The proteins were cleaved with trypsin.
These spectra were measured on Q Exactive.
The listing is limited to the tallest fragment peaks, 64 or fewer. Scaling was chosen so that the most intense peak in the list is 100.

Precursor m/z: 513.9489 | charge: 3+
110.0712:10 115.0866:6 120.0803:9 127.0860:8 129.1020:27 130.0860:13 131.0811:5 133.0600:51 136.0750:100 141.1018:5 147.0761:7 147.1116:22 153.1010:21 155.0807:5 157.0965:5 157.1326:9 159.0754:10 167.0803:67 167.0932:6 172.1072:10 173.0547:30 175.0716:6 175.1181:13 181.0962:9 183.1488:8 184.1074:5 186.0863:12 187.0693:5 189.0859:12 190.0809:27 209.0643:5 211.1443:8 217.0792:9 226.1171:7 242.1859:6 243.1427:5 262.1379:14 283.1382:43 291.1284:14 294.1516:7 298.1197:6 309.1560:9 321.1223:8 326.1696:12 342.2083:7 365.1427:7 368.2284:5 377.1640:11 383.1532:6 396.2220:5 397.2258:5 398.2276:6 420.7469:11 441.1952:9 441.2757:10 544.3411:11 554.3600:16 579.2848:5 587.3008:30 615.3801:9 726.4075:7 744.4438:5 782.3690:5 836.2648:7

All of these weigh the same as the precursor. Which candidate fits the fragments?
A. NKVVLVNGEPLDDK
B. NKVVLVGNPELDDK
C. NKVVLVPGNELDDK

Candidate A: NKVVLVNGEPLDDK. The number of matched b and y ions is 10 for A, 8 for B and 8 for C.

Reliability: 0.99
Assignments:
  129.1020 y1-18
  130.0860 y1-17
  147.1116 y1
  189.0859 y3^2+
  226.1171 b2-17
  243.1427 b2
  262.1379 y2
  294.1516 y5^2+
  342.2083 b3
  377.1640 y3
  441.2757 b4
  554.3600 b5
  587.3008 y5